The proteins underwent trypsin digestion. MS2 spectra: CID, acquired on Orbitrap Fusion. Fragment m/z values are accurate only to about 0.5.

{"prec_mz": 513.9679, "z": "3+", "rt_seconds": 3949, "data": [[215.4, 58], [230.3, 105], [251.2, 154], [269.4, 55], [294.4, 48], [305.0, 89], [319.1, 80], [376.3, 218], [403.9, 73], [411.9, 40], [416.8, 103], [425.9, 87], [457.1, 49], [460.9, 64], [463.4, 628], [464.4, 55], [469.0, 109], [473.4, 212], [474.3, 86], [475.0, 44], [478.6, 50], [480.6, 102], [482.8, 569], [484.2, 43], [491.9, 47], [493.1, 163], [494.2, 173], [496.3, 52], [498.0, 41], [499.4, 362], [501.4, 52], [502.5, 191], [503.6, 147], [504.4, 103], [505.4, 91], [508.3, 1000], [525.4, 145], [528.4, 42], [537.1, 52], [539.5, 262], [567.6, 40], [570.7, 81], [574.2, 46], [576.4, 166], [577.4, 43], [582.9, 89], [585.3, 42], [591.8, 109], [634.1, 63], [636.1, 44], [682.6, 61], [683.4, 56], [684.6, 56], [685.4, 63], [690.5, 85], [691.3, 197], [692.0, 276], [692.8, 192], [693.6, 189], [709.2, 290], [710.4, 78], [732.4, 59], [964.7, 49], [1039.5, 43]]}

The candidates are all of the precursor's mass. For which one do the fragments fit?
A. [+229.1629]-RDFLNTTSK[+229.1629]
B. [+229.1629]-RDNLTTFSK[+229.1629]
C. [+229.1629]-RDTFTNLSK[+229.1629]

Option C: [+229.1629]-RDTFTNLSK[+229.1629]. The number of matched b and y ions is 8 for A, 8 for B and 12 for C.

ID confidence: secure
Peaks accounted for: b2²⁺ = 251.2 | y1 = 376.3 | b5-H2O²⁺ = 416.8 | b5²⁺ = 425.9 | y2 = 463.4 | y2 iso1 = 464.4 | a2 = 473.4 | b6²⁺ = 482.8 | b2 = 501.4 | precursor-H2O³⁺ = 508.3 | b7²⁺ = 539.5 | y3 = 576.4 | y3 iso1 = 577.4 | b8²⁺ = 582.9 | b3-NH3 = 585.3 | y4 = 690.5 | b6 = 964.7 | y7 = 1039.5